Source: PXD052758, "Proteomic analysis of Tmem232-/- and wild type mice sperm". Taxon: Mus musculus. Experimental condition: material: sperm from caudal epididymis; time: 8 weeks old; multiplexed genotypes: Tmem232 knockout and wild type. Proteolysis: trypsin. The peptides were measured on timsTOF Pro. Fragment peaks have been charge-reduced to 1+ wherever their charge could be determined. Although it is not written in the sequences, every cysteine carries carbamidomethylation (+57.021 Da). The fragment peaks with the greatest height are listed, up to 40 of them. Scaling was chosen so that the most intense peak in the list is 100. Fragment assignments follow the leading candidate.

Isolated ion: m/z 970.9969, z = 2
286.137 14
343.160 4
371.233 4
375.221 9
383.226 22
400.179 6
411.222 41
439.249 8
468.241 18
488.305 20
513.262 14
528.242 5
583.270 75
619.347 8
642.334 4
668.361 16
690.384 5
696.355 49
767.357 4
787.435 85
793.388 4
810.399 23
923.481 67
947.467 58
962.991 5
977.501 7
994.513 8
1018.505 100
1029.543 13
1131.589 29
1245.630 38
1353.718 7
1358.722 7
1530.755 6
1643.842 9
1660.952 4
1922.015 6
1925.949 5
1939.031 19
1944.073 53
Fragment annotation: y3+ +DLK 375.221; y4+ +L 488.305; y5+ +M 619.347; y6+ +A 690.384; y7+ +P 787.435; y8+ +C 947.467; y9+ +A 1018.505; y10+ +I 1131.589; y11+ +N 1245.630; y12+ +I 1358.722; y14+ +GD 1530.755; y15+ +I 1643.842; b4+ 411.222; b5+ +G 468.241; b6+ +D 583.270; b7+ +I 696.355; b8+ +N 810.399; b9+ +I 923.481; b10+ +A 994.513; b10-NH3+ 977.501; a4+ 383.226; a7+ 668.361; int(IGD) 286.137; int(DIN) 343.160; int(GDIN) 400.179
Possible peptides: {"[Gln->pyro-Glu]-QSVIGDINIACPAMLDLK": "confident, 99%"}
Monoisotopic mass: 1939.9747 Da
Mass error: +2.3 ppm
Share of listed intensity explained: 82%
Order not fixed by the main ion series: Q1-V3, D16-K18